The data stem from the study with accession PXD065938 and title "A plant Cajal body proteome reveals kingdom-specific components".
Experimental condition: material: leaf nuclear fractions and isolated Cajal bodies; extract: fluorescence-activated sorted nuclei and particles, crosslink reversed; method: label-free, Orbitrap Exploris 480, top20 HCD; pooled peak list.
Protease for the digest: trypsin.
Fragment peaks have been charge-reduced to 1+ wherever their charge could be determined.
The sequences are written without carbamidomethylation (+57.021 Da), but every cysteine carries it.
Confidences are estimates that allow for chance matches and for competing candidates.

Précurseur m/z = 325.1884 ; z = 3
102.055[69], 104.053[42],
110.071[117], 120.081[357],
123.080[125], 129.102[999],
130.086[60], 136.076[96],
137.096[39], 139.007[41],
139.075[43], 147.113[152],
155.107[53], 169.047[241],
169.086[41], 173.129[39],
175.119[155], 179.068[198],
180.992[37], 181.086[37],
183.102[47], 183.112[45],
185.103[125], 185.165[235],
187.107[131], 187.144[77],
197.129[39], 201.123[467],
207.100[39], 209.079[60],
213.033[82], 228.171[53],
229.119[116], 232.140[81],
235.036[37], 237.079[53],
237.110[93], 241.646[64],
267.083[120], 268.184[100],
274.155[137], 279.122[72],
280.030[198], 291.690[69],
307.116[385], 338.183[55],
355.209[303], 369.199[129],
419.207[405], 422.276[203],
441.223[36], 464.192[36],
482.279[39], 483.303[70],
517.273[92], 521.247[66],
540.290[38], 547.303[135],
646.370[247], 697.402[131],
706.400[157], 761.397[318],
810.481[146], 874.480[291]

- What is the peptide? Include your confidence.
  VLDVKPM(+15.99)R - 99%

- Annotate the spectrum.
  104.053 imm. M | 175.119 y1 | 185.165 a2 | 274.155 y4^2+ | 355.209 y3-64 | 419.207 y3 | 483.303 y4-64 | 547.303 y4 | 646.370 y5 | 697.402 y6-64 | 761.397 y6 | 810.481 y7-64 | 874.480 y7

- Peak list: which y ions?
  y1, y3, y4, y5, y6 and y7.